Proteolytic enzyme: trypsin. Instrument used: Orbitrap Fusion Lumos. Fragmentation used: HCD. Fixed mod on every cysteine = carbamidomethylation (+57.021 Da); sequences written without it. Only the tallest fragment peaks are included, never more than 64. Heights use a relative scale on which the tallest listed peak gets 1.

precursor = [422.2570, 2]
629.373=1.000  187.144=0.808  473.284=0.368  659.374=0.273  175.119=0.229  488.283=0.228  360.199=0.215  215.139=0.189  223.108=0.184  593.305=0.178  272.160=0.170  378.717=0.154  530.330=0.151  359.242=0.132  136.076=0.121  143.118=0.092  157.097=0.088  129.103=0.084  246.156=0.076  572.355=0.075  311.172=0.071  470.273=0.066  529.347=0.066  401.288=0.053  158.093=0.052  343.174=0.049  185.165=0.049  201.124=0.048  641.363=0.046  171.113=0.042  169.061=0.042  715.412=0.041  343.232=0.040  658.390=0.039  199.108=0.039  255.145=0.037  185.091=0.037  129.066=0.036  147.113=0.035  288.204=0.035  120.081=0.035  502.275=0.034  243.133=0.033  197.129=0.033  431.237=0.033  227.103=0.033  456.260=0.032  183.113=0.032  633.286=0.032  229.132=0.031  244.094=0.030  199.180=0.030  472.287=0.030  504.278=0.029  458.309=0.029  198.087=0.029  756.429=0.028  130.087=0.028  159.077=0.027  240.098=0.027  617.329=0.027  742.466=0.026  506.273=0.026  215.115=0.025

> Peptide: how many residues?
9 residues.

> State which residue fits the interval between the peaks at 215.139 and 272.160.
Gap: 57.021 | Match: glycine (G) | Residue mass: 57.021

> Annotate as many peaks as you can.
175.119 (y1); 360.199 (y4); 473.284 (y5); 572.355 (y6); 629.373 (y7); 215.139 (b2); 272.160 (b3); 158.093 (y1-NH3); 215.115 (y2-NH3); 343.174 (y4-NH3); 456.260 (y5-NH3); 197.129 (b2-H2O); 187.144 (a2); 129.066 (GA internal); 129.103 (GV-CO internal); 143.118 (LG-CO internal); 157.097 (GV internal); 171.113 (LG internal)

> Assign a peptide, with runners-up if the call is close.
* TLGVIGAGR [firm, 99%]
Probably mixed in: SPEELIR (2+, m/z 422.23): 185.091 (b2); 288.204 (y2); 401.288 (y3); 530.330 (y4); 659.374 (y5); 756.429 (y6)